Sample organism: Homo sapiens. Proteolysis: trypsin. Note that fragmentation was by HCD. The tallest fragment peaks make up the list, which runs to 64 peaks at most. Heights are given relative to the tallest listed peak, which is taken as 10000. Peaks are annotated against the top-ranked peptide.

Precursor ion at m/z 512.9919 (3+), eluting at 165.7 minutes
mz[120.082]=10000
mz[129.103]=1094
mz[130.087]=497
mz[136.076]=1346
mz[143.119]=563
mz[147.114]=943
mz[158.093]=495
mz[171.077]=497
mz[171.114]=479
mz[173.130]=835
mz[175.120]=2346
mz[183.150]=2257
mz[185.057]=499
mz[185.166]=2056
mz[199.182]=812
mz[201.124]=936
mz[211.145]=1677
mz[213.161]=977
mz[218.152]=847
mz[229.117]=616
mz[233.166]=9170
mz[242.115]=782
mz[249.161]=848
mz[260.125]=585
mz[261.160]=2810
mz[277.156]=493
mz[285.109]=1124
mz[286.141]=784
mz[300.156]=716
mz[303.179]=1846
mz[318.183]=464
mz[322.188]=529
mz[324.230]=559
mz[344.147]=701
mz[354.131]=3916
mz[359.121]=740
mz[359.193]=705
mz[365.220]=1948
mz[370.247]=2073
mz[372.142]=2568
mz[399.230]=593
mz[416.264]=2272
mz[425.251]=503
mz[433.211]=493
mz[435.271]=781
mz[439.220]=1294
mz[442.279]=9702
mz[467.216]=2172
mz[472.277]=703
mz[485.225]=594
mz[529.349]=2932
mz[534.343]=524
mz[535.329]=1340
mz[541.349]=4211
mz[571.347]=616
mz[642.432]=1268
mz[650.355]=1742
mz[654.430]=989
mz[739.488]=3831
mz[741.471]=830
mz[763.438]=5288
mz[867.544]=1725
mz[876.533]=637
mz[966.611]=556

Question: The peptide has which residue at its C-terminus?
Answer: Arginine (R)

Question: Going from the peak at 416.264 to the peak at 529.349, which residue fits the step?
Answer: Spacing 113.085 -> leucine or isoleucine (L/I), residue mass 113.084.

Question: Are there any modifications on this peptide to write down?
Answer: No, none.

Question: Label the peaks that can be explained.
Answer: 158.09: y1-NH3, 175.12: y1, 185.17: a2, 213.16: b2, 242.12: int(STA-H2O), 260.13: int(STA), 303.18: y3, 324.23: int(PLL), 359.19: int(STAV), 370.25: y7++, 416.26: y4, 472.28: b5, 529.35: y5, 571.35: b6, 642.43: y6, 739.49: y7, 867.54: y9, 966.61: y10

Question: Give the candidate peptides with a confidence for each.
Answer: VLSTAVVGAPLLLGAR
Chance of being right: 0.99

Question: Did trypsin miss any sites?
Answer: None present.

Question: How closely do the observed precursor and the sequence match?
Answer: With a calculated m/z of 512.9872, the error comes to +9.1 ppm.